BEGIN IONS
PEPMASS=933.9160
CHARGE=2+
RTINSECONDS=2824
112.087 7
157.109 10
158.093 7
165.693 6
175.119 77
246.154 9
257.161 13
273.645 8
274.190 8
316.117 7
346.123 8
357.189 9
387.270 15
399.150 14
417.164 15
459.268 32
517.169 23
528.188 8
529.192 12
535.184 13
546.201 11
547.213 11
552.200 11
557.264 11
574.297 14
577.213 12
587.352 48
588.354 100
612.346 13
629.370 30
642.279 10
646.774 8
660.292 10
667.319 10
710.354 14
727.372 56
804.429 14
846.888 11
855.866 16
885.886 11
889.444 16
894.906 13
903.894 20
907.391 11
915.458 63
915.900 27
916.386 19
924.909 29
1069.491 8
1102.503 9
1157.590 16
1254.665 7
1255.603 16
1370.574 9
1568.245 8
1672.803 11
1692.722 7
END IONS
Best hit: RAEAAIDAAAEADDAAAAR plus a calcium ion in place of two protons (+37.947 Da), site not determined
Confidence: probable, 90%
Labelled peaks:
imm R-NH3	112.09
y1-H2O+	157.11
y1-NH3+	158.09
y1+	175.12
y2+	246.15
EAD internal	316.12
b3+	357.19
y5+	459.27
y6-NH3+	557.26
y6+	574.30
b6+	612.35
y18++	855.87
b9+	907.39
prec-H2O++	924.91
y12+	1102.50
b18+	1692.72

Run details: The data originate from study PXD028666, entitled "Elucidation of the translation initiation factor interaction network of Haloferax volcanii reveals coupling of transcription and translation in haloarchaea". Species sampled: Haloferax volcanii. Conditions of this sample: material: cytoplasmic extract, nickel affinity eluate; extract: His6-tag co-affinity isolation, tryptic digest. Digestion was done with trypsin. Acquired on LTQ Orbitrap Velos with HCD.